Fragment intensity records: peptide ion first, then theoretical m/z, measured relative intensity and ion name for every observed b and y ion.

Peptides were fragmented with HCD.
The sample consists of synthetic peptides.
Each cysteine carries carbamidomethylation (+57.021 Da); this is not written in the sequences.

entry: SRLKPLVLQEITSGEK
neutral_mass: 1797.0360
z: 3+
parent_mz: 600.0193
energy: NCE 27
Mz: [147.113, 244.140, 276.155, 291.690, 333.177, 348.232, 357.224, 397.766, 420.209, 446.225, 454.308, 485.319, 502.767, 518.337, 521.257, 552.301, 582.859, 634.341, 639.401, 657.369, 689.924, 695.456, 761.951, 763.383, 794.525, 826.473, 891.442, 907.609, 1004.526, 1103.594]
abundance: [25.7, 6.7, 4.2, 5.6, 8.4, 31.7, 6.2, 100.0, 19.4, 14.2, 68.3, 30.3, 24.8, 33.3, 47.4, 3.5, 42.2, 57.9, 16.3, 10.6, 6.5, 21.3, 2.8, 98.1, 36.2, 21.9, 98.7, 15.0, 66.8, 11.0]
label: ["y1", "b2", "y2", "b5++", "y3", "b6++", "b3", "b7++", "y4", "y8++", "b8++", "b4", "y9++", "b9++", "y5", "y10++", "b10++", "y6", "b11++", "y12++", "b12++", "b6", "b14++", "y7", "b7", "b15++", "y8", "b8", "y9", "y10"]

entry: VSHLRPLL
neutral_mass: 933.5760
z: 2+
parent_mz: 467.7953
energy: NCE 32
Mz: [132.102, 187.108, 245.186, 297.180, 324.167, 342.239, 345.706, 374.745, 402.248, 418.261, 437.251, 498.340, 593.352, 611.424, 748.483, 803.489, 835.515]
abundance: [5.3, 6.3, 1.7, 3.2, 10.0, 7.4, 4.2, 100.0, 4.0, 59.1, 2.0, 30.3, 5.4, 85.4, 32.8, 2.0, 23.4]
label: ["y1", "b2", "y2", "b5++", "b3", "y3", "b6++", "y6++", "b7++", "y7++", "b4", "y4", "b5", "y5", "y6", "b7", "y7"]

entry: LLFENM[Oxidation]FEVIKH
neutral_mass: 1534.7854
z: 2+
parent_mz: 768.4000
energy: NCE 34
Mz: [156.077, 227.175, 284.172, 374.244, 397.256, 496.324, 517.260, 625.367, 655.316, 711.858, 772.435, 919.471, 1033.514, 1162.556, 1309.625]
abundance: [100.0, 29.8, 21.2, 4.6, 7.8, 6.6, 2.5, 4.7, 5.7, 3.9, 4.9, 2.8, 6.6, 4.5, 5.3]
label: ["y1", "b2", "y2", "b3", "y3", "y4", "y8++", "y5", "y10++", "y11++", "y6", "y7", "y8", "y9", "y10"]

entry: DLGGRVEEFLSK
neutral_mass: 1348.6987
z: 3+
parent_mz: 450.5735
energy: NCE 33
Mz: [147.113, 229.118, 234.145, 247.652, 286.140, 347.229, 494.297, 499.262, 504.280, 532.790, 561.301, 617.843, 623.340, 752.383, 851.451, 856.416]
abundance: [18.4, 8.5, 28.5, 0.3, 0.7, 4.7, 3.6, 3.5, 0.5, 4.4, 100.0, 2.1, 2.3, 1.2, 0.9, 0.4]
label: ["y1", "b2", "y2", "y4++", "b3", "y3", "y4", "b5", "y8++", "y9++", "y10++", "y11++", "y5", "y6", "y7", "b8"]